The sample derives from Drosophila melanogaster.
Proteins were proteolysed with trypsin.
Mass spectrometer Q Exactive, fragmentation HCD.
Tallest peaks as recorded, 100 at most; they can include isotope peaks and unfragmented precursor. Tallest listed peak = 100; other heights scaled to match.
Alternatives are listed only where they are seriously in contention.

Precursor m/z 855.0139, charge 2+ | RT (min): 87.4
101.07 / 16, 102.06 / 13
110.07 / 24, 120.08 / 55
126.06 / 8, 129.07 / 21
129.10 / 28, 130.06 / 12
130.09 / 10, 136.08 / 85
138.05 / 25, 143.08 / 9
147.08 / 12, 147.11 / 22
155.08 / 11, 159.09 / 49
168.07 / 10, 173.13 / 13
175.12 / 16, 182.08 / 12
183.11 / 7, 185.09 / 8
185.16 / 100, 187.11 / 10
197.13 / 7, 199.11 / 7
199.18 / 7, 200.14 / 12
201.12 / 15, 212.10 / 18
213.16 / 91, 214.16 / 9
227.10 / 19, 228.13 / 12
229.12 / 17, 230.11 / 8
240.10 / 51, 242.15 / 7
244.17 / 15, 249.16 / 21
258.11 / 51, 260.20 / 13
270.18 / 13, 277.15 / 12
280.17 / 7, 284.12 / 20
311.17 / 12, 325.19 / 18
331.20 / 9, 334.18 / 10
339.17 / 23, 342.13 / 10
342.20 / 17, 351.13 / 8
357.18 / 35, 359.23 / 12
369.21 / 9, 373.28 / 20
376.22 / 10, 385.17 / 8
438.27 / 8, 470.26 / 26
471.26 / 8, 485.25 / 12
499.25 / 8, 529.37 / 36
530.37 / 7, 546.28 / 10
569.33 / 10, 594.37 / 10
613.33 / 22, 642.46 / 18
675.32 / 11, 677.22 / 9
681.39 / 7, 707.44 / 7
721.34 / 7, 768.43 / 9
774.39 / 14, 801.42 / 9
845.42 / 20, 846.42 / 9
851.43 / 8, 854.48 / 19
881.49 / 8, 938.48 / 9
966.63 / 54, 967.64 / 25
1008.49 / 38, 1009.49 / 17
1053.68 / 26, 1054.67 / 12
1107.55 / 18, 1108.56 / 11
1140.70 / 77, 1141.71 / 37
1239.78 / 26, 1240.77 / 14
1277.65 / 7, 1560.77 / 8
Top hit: LVEQVSSPNILGVLLK
Match probability: 99%
Modified residues: none; Formula: C78H137N19O23; Precursor error: -0.1 ppm; Explained intensity: 42%; Protein match: Nucleolar complex protein 2 (Noc2, Q9VIF0); Protein positions: 277-292; Protein's organism: Drosophila melanogaster; Observed mass: 1708.013 Da; Stretches of unproven order: L1-V2, P8-I10, G12-V13
Explained peaks: 185.16 a2 | 213.16 b2 | 1140.70 y11 | 966.63 y9 | 1141.71 y11 13C | 529.37 y5 | 357.18 internal-VEQ | 129.10 y1-H2O | 1239.78 y12 | 1053.68 y10 | 470.26 b4 | 967.64 y9 13C | 339.17 internal-VEQ-H2O | 147.11 y1 | 373.28 y3 | 642.46 y6 | 325.19 internal-PNI | 342.20 b3 | 101.07 immonium Q | 1240.77 y12 13C | 260.20 y2 | 102.06 immonium E | 270.18 internal-LGV | 130.09 y1-NH3 | 569.33 b5 | 214.16 b2 13C | 438.27 internal-PNIL | 530.37 y5 13C